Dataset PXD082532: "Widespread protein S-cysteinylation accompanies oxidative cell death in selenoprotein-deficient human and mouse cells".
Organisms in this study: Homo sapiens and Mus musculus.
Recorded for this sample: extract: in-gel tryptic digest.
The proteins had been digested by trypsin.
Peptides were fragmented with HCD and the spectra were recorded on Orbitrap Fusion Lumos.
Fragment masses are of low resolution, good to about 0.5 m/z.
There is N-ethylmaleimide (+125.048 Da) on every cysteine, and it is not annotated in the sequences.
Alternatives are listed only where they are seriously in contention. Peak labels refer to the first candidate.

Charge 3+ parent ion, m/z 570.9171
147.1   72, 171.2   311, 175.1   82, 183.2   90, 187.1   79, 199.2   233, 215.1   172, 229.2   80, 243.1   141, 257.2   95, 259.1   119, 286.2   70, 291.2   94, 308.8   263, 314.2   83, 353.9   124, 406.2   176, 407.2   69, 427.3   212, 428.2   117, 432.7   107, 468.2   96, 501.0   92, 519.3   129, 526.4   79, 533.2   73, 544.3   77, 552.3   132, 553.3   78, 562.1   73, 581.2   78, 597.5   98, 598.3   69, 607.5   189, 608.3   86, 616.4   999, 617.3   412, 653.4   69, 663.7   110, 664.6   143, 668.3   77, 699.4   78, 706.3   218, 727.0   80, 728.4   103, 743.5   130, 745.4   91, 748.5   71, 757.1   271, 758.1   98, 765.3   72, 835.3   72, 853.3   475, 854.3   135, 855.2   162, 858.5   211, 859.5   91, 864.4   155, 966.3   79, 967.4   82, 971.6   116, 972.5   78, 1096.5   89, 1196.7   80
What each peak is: 616.4 -> y6, 853.3 -> b6, 617.3 -> y6 iso1, 308.8 -> y6++, 706.3 -> b5, 427.3 -> b6++, 858.5 -> y8, 406.2 -> y4, 854.3 -> b6 iso1, 552.3 -> b3, 519.3 -> y5, 353.9 -> b5++, 663.7 -> y12++, 728.4 -> y7-NH3, 745.4 -> y7, 859.5 -> y8 iso1, 175.1 -> y1 or y3++, 966.3 -> b7, 835.3 -> b6-H2O, 653.4 -> b10++
Candidate: CRS[+79.9663]PGM[+15.9949]LEPLGSSR 98%
PTMs: phosphorylation on S3 and oxidation on M6; Formula: C66H112N21O26PS2; Monoisotopic mass: 1709.7266 Da; Explained intensity: 47%; Bonds covered: 8 of 13; Species: Homo sapiens; Neutral mass: 1709.729 Da; Residues the ladder does not order: C1-R2, P4-G5, G11-R14